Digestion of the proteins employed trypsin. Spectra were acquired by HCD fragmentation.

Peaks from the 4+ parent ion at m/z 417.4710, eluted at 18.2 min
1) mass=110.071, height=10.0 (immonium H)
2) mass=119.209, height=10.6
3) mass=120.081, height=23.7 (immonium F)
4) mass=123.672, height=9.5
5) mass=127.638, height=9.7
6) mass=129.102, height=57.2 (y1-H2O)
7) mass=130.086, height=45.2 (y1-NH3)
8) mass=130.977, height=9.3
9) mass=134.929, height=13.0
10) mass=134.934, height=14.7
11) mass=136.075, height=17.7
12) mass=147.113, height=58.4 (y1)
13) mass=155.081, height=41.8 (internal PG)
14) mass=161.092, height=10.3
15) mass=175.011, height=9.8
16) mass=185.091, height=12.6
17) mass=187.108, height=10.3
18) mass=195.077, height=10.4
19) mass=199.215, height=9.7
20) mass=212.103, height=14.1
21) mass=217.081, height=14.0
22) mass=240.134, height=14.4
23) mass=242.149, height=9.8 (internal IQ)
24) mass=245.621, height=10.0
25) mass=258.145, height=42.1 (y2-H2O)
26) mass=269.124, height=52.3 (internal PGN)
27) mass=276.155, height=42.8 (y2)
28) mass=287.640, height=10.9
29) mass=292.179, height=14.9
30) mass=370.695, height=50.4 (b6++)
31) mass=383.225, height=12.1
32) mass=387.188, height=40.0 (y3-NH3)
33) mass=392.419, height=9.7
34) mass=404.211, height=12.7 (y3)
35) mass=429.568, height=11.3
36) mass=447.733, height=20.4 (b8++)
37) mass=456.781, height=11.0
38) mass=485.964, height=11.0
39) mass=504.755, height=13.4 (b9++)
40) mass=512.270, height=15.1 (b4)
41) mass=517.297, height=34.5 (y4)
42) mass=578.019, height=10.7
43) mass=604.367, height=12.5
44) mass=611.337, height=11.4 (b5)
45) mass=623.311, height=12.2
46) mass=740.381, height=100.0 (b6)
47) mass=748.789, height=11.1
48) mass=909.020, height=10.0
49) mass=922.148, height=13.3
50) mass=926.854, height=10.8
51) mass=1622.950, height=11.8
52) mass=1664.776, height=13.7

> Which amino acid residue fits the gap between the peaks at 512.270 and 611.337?
Subtraction gives 99.067, which matches the residue mass of valine (V) (99.068).

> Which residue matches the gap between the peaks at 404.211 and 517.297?
Between the peaks lies a gap of 113.086, matching leucine or isoleucine (L/I), for which the residue mass is 113.084.

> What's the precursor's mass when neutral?
1665.855 Da, where the mass equals 4 times (m/z − 1.00728).

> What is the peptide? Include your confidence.
FARHVEPGNAAIQEK, 0.99

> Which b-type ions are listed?
b4, b5, b6, b8 and b9.

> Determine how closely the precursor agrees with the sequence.
Since the calculated m/z is 417.4720, the error works out to -2.3 ppm.

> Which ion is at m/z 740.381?
The ion b6 accounts for m/z 740.381: the first 6 residues (FARHVE), charge 1+.

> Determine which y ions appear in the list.
y1, y2, y3 and y4.